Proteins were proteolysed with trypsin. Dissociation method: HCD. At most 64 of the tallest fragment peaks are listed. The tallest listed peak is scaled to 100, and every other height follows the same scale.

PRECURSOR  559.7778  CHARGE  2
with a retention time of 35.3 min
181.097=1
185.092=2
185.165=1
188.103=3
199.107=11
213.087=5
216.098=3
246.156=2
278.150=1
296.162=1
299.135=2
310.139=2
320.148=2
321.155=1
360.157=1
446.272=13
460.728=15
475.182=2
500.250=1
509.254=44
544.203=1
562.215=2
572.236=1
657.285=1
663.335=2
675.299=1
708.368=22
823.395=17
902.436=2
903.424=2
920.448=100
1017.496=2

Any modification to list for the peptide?
No reportable modification.

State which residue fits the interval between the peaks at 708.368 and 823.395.
A difference of 115.027 is observed; it matches aspartate (D), residue mass 115.027.

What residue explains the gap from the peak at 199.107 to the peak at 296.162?
Observed difference: 97.055. Matching residue: proline (P). Residue mass: 97.053.

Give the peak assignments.
ion	m/z
b2-H2O	181.097
internal-PD-CO	185.092
b2	199.107
internal-PD	213.087
y2	246.156
b3-H2O	278.150
b3	296.162
internal-PPD	310.139
internal-PDF	360.157
y4	446.272
y8^2	460.728
internal-PDFD	475.182
y9-H2O^2	500.250
y9^2	509.254
internal-PDFDS	562.215
internal-PPDFD	572.236
internal-PDFDSI	675.299
y6	708.368
y7	823.395
y8-H2O	902.436
y8-NH3	903.424
y8	920.448
y9	1017.496

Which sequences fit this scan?
TPPDFDSIAR (confidence 0.99)

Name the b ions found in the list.
b2 and b3.